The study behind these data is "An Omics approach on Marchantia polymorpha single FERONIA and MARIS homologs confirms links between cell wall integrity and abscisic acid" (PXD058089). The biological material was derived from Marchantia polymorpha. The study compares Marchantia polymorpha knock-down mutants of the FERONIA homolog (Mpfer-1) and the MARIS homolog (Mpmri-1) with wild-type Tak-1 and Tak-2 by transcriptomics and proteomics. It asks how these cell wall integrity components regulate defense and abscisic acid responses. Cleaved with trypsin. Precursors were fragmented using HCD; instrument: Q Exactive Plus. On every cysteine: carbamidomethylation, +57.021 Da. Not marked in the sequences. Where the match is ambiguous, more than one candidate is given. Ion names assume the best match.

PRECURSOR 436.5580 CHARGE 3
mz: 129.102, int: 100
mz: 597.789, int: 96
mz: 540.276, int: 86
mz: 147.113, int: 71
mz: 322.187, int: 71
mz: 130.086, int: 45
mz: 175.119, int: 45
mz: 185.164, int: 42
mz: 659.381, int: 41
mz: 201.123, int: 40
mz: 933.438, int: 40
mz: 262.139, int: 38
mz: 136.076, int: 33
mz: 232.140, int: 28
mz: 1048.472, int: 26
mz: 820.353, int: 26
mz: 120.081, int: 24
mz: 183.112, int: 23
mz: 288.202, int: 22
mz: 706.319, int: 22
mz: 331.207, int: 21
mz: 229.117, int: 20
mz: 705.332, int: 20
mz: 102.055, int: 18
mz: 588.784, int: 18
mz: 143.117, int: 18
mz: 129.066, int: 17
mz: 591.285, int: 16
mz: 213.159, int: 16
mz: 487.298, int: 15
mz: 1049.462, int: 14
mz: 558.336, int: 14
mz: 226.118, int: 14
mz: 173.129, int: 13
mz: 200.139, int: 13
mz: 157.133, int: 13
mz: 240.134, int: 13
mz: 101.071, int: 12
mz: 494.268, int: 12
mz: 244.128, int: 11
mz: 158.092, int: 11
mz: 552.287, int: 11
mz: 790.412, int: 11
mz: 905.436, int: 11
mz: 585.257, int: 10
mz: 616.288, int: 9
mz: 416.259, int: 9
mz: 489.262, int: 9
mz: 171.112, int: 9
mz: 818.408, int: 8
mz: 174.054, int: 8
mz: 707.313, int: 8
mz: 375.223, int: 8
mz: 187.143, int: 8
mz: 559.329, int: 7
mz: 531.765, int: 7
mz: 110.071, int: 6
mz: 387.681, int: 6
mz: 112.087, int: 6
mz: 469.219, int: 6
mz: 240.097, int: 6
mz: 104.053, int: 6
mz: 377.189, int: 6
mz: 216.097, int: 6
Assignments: 129.10 y1-H2O, 597.79 y10++, 540.28 y9++, 147.11 y1, 130.09 y1-NH3, 201.12 a2, 933.44 b8, 262.14 y2, 136.08 Y immonium, 229.12 b2, 588.78 y10-H2O++, 244.13 y2-H2O, 489.26 y4, 375.22 y3, 531.77 y9-NH3++, 112.09 R-NH3 immonium
Potential peptides: {"LDGYRVDNLDK": 0.99}
PTMs: none; Chemical formula: C56H90N16O20; Theoretical neutral mass: 1306.6517 Da; Cleavages seen: 6 of 10; Measured neutral mass: 1306.652 Da; Stretches of unproven order: G3-D7